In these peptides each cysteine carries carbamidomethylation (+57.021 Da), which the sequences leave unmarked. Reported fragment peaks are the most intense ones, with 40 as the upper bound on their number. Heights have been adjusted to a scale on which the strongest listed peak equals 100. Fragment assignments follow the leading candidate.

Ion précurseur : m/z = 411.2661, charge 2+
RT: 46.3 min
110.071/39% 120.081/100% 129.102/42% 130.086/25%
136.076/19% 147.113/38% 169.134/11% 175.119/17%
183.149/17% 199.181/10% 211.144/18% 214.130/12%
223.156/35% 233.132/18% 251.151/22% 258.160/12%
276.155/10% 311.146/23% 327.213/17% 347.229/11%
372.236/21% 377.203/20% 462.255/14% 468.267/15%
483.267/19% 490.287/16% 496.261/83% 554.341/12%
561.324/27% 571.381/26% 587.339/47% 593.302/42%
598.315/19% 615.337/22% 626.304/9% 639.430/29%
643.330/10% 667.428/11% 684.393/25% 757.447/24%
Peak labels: -
Leading candidate: no peptide assigned
Neutral mass: 820.518 Da

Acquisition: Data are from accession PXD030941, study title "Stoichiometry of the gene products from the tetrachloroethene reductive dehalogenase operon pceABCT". Protein digestion was performed with trypsin. MS/MS acquired on Orbitrap Exploris 480.